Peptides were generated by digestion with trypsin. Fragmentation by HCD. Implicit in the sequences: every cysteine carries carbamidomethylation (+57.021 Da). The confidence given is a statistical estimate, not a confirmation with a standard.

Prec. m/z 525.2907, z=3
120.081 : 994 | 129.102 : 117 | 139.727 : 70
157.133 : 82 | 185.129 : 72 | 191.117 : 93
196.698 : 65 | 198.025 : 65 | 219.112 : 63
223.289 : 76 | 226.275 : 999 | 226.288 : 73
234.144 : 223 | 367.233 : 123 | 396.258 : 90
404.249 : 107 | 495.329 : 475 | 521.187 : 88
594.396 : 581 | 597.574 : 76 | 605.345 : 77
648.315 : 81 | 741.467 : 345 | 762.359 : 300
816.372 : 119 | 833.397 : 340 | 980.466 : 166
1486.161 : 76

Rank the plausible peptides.
KGPLVVFANDEGISK
Conf.: firm
Competing matches: none in contention

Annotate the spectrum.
{"Imm-F": 120.08, "y1-H2O": 129.10, "int(FA-CO)": 191.12, "int(FA)": 219.11, "y2": 234.14, "int(GPLV)": 367.23, "b4": 396.26, "y4": 404.25, "b5": 495.33, "b6": 594.40, "y6": 648.32, "b7": 741.47, "y7": 762.36, "y8-NH3": 816.37, "y8": 833.40, "y9": 980.47}

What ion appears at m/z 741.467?
The peak at m/z 741.467 is assigned to b7, which represents the first 7 residues (KGPLVVF), charge 1+.

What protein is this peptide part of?
Large ribosomal subunit protein uL4 C-terminal domain-containing protein (CHLRE_09g397697v5, A8J0I0, Chlamydomonas reinhardtii), residues 205 to 219.